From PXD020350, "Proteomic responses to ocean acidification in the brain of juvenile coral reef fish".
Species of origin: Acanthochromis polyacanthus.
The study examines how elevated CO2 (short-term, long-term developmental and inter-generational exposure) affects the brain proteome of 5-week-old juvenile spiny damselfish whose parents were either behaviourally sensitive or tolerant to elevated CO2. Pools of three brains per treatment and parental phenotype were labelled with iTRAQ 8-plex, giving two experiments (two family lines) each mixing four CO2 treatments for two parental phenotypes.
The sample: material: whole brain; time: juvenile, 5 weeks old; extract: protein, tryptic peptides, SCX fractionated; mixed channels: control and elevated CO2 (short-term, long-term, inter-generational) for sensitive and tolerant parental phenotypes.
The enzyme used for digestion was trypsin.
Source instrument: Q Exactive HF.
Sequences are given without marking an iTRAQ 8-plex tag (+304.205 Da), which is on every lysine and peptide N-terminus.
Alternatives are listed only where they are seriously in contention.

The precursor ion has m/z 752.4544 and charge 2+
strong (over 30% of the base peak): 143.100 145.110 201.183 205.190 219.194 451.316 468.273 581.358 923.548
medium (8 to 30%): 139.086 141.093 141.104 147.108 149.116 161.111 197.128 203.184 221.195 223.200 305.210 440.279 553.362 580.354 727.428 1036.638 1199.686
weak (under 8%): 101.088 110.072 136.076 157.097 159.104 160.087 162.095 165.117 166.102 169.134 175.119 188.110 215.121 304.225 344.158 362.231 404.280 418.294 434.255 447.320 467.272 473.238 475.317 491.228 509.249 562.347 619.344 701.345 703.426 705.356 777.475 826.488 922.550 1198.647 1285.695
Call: YLPVFEK
Assignment confidence: 0.99
Mods: only the fixed ones
Molecular formula: C59[13C]14H114N14[15N]2O17
Theoretical neutral mass: 1502.8958 Da
Mass error: -1.0 ppm
Explained intensity: 40%
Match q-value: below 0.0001
Protein: glutathione transferase (A0A3Q1ECN0)
Residues: 130-136
Organism: Acanthochromis polyacanthus
Identified fragments: 136.076 -> imm Y | 305.210 -> tag ion | 440.279 -> a(1) | 451.316 -> y(1) | 468.273 -> b(1) | 473.238 -> internal PVFE | 553.362 -> a(2) | 562.347 -> y(2)-H2O | 580.354 -> y(2) | 581.358 -> b(2) | 727.428 -> y(3) | 777.475 -> b(4) | 826.488 -> y(4) | 923.548 -> y(5) | 1036.638 -> y(6)